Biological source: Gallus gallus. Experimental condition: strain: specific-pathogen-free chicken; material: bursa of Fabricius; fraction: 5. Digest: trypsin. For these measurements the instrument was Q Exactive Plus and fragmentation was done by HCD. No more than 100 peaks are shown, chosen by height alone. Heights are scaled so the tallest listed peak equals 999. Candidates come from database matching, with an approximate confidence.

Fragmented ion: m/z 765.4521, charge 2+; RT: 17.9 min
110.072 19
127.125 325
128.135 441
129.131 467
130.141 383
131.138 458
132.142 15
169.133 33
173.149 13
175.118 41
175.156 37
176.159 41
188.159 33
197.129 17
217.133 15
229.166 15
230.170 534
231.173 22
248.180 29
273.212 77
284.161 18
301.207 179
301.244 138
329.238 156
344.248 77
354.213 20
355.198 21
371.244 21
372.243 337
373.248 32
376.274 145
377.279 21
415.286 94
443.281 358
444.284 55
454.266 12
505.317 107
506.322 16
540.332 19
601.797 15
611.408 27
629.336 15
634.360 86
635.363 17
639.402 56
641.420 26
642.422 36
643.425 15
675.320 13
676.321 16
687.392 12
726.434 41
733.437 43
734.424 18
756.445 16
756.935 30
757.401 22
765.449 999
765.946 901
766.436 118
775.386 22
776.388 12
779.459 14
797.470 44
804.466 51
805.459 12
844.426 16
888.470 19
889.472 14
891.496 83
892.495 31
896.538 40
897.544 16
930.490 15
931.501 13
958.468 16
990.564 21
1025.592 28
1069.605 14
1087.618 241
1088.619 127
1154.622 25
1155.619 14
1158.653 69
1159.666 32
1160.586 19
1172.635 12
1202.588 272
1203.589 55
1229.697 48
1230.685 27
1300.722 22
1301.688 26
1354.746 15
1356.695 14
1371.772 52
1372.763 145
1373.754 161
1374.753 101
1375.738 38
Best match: (+229.16)-AAAPVSAVEEK(+229.16)
Confidence: 0.99
Formula: C62[13C]8H118N14[15N]2O21; Error: +2.0 ppm; Bond coverage: 10 of 10; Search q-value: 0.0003; Neutral mass: 1528.890 Da; Order not fixed by the main ion series: none
Fragment annotation: 765.449 precursor^2+ | 765.946 precursor^2+ 13C | 230.170 whole tag | 129.131 reporter | 131.138 reporter | 128.135 reporter | 130.141 reporter | 443.281 b3 | 372.243 b2 | 127.125 reporter | 1087.618 y8 | 301.207 b1 | 376.274 y1 | 1088.619 y8 13C | 505.317 y2 | 415.286 a3 | 634.360 y3 | 891.496 y6 | 273.212 a1 | 344.248 a2 | 1158.653 y9 | 639.402 b5 | 444.284 b3 13C | 804.466 y5 | 1229.697 y10 | 797.470 b7 | 726.434 b6 | 896.538 b8 | 169.133 internal PV-CO | 373.248 b2 13C | 1159.666 y9 13C | 892.495 y6 13C | 756.935 precursor-NH3^2+ | 611.408 a5 | 1154.622 b10 | 231.173 whole tag 13C | 990.564 y7 | 377.279 y1 13C | 355.198 internal APVS | 540.332 b4 | 284.161 internal PVS | 197.129 internal PV | 635.363 y3 13C | 506.322 y2 13C | 756.445 precursor-H2O^2+ | 897.544 b8 13C | 132.142 reporter 13C | 779.459 b7-H2O | 1155.619 b10 13C | 1069.605 y8-H2O | 454.266 internal PVSAV